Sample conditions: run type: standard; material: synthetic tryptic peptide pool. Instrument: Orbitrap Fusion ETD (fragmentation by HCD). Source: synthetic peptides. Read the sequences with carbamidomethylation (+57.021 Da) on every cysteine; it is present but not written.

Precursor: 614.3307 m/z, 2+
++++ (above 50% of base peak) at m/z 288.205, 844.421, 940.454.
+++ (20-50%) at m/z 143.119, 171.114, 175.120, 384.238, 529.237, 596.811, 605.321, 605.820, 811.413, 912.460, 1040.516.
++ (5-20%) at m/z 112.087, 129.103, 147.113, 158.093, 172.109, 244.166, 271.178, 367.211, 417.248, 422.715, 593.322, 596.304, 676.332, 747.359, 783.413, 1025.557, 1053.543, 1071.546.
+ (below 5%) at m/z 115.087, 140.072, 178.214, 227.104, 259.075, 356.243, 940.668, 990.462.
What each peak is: 112.09 -> imm R-NH3, 143.12 -> a2+, 158.09 -> y1-NH3+, 171.11 -> b2+, 175.12 -> y1+, 271.18 -> y2-NH3+, 288.21 -> y2+, 356.24 -> a4+, 367.21 -> b4-NH3+, 384.24 -> b4+, 417.25 -> y3+, 422.72 -> y7++, 605.32 -> prec-H2O++, 605.82 -> prec-NH3++, 783.41 -> a8+, 811.41 -> b8+, 844.42 -> y7+, 912.46 -> a9+, 940.45 -> b9+, 1025.56 -> a10+, 1040.52 -> y9-NH3+, 1053.54 -> b10+
Sequence: AVGRPSNEELR (confidence 99%)
Elemental formula: C50H86N18O18
Theoretical neutral mass: 1226.6367 Da
Precursor error: +8.2 ppm
Matched intensity: 80%
Bonds covered: 5 of 10
Specificity: one end was not made by the enzyme
Stretches of unproven order: A1-V2, G3-R4, P5-E8